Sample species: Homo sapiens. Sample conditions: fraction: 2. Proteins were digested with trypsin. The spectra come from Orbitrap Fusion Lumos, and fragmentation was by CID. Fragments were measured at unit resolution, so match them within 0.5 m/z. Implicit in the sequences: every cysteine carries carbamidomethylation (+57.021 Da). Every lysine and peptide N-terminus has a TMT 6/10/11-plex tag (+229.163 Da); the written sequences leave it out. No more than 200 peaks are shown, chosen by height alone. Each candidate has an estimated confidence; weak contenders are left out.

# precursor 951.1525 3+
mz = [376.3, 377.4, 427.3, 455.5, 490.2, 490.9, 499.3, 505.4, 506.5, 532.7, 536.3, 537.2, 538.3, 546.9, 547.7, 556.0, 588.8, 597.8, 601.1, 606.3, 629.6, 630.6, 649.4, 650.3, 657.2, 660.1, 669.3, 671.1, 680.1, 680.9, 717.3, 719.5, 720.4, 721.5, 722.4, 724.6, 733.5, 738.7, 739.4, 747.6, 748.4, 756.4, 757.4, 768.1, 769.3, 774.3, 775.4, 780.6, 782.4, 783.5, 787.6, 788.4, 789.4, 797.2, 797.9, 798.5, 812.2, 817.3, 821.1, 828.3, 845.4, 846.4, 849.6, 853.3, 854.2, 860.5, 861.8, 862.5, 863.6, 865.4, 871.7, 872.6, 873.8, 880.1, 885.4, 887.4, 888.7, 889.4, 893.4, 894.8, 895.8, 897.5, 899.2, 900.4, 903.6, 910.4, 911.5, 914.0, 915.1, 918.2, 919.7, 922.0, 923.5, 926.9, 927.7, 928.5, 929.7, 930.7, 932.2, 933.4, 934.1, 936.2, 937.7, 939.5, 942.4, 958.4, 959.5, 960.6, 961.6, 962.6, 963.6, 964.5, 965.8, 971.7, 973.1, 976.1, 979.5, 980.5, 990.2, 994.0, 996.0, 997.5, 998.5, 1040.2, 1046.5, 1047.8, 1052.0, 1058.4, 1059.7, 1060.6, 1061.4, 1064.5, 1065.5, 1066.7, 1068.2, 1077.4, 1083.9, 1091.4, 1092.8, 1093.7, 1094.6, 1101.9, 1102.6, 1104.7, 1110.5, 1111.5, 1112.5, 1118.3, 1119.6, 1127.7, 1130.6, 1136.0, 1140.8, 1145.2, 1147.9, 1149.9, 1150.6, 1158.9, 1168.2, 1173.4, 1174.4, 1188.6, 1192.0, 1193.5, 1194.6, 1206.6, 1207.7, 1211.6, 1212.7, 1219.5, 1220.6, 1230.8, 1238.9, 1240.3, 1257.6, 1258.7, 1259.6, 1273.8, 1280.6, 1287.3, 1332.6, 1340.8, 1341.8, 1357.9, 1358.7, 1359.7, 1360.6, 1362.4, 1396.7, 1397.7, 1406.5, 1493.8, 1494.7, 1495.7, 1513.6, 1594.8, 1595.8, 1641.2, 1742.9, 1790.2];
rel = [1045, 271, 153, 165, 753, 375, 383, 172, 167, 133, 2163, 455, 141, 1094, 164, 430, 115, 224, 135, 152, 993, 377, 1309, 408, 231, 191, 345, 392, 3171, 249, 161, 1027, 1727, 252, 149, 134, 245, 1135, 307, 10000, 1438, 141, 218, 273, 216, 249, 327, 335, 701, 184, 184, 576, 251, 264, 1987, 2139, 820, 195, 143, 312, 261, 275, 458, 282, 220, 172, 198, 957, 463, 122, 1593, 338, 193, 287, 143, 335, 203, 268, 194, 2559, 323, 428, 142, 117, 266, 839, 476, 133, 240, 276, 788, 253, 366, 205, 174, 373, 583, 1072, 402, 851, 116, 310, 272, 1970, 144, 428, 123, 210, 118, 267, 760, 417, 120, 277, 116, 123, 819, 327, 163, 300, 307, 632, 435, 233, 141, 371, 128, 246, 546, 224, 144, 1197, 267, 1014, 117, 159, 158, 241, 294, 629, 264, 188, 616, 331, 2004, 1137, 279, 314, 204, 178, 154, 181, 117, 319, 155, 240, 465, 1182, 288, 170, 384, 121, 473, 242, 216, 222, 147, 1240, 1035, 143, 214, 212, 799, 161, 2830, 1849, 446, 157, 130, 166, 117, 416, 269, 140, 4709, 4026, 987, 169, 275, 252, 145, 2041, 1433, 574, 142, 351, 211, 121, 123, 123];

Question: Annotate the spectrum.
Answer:
376.3	y1 +K
536.3	y2 +C
649.4	y3 +L
720.4	y4 +A
963.6	y6 +NE
1064.5	y7 +T
1211.6	y8 +F
1396.7	y10 +GQ
1493.8	y11 +P
747.6	y11^2
1594.8	y12 +T
797.9	y12^2
871.7	y13^2 +F
669.3	b3 +EM[Oxidation]Y
782.4	b4 +L
910.4	b5 +Q
997.5	b6 +S
1110.5	b7 +L
1257.6	b8 +F
629.6	b8^2
1358.7	b9 +T
680.1	b9^2
894.8	b13^2
1066.7	b16^2 +TNE
1158.9	b18^2 +AL
862.5	y13-H2O^2
979.5	b6-H2O
719.5	b10-H2O^2
812.2	b12-H2O^2
377.4	y1 isotope
537.2	y2 isotope
650.3	y3 isotope
721.5	y4 isotope
783.5	b4 isotope
911.5	b5 isotope
964.5	y6 isotope
998.5	b6 isotope
1065.5	y7 isotope
1111.5	b7 isotope
1212.7	y8 isotope
1258.7	b8 isotope
1359.7	b9 isotope
1397.7	y10 isotope
1494.7	y11 isotope
1595.8	y12 isotope

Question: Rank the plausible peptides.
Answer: EM[Oxidation]YLQSLFTPGQFTNEALCK
P(correct): 0.99

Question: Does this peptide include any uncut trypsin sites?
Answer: None.

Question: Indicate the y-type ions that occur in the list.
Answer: y1, y2, y3, y4, y6, y7, y8, y10, y11, y12 and y13.

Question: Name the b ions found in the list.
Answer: b3, b4, b5, b6, b7, b8, b9, b13, b16 and b18.

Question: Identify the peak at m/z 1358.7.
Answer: The signal at m/z 1358.7 corresponds to b9, namely the first 9 residues (EMYLQSLFT), charge 1+.